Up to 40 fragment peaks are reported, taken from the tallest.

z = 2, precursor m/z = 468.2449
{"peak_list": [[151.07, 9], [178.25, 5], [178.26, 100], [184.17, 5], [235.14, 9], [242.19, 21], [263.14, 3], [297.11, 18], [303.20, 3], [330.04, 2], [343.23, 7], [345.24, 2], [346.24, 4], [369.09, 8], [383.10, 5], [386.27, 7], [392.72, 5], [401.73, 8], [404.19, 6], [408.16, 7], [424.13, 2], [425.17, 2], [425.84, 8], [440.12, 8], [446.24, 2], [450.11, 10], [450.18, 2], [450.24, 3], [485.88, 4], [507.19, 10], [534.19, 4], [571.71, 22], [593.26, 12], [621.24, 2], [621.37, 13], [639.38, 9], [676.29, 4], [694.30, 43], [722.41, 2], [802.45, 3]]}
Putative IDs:
- LKTPAQYD: highly likely
Mods: none
Calculated mass: 934.4760 Da
Error: -0.8 ppm
Explained intensity: 36%
Cleavages seen: 5 of 7
Observed mass: 934.475 Da
Assignments:
242.19  b2
297.11  y2
343.23  b3
392.72  b7-H2O++
401.73  b7++
425.17  y3
593.26  y5
621.37  b6-H2O
639.38  b6
676.29  y6-H2O
694.30  y6
802.45  b7

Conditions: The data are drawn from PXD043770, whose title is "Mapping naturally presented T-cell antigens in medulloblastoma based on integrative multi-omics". Source species: Homo sapiens. Recorded for this sample: material: brain tumor tissue; clinical group: medulloblastoma; extract: HLA class I immunoprecipitation (W6/32). Digestion enzyme: none used. Instrument: Orbitrap Fusion Lumos; fragmentation: CID.